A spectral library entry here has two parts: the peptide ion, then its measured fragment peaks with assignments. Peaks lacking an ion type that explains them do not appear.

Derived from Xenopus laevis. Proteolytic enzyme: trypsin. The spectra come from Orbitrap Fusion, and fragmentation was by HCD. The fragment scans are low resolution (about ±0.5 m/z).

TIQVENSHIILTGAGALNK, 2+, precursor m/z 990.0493
129.06 653 y1-H2O
147.08 174 y1
187.12 493 a2
215.13 174 b2
244.02 163 y2-NH3
261.11 568 y2
343.12 999 b3
374.24 219 y3
442.09 204 b4
630.28 298 y7
844.35 402 y9
845.38 241 y9 isotope
1022.55 405 b9
1023.42 182 b9 isotope
1070.46 361 y11
1071.54 198 y11 isotope
1135.58 431 b10
1136.53 314 b10 isotope
1207.53 250 y12
1208.50 220 y12 isotope
1248.61 286 b11
1294.65 382 y13
1408.57 227 y14
1409.75 144 y14 isotope
1477.81 153 b14
1537.72 283 y15
1538.64 138 y15 isotope
Certainty: 99%

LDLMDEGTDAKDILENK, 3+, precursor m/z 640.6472
129.02 840 y1-H2O
147.07 277 y1
201.12 657 a2
229.11 911 b2
261.09 557 y2
342.13 292 b3
390.13 177 y3
429.33 999 b8-H2O++
473.12 197 b4
503.20 307 y4
616.31 309 y5
666.84 626 y12++
724.12 381 y13++
731.16 322 y6
789.85 881 y14++
846.43 453 y15++
903.95 568 y16++
1045.52 150 y9
1203.48 158 y11
Certainty: 99%

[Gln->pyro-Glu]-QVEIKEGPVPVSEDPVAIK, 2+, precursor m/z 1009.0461
129.09 826 y1-H2O
147.11 271 y1
260.17 187 y2
331.19 299 y3
340.14 241 b3
453.12 182 b4
527.25 999 y5
710.31 319 b6
783.07 359 y15++
839.53 216 y16++
944.49 228 y18-H2O++
963.42 282 b9
1042.42 281 b10-H2O
1054.42 483 y10
1055.55 400 y10 isotope
1141.51 484 b11-H2O
1250.49 230 y12
1251.67 213 y12 isotope
1307.50 592 y13
1308.54 512 y13 isotope
1490.63 451 b14
1491.57 337 b14 isotope
Certainty: 99%

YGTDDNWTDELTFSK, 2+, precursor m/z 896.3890
129.07 999 y1-H2O
147.03 335 y1
221.14 535 b2
234.13 521 y2
381.17 623 y3
482.17 756 y4
483.21 253 y4 isotope
552.14 373 b5
595.26 299 y5
724.33 368 y6
839.26 418 y7
887.55 520 precursor-H2O++
940.44 796 y8
941.35 610 y8 isotope
1126.43 653 y9
1127.45 388 y9 isotope
1240.58 418 y10
1470.58 317 y12
Certainty: 99%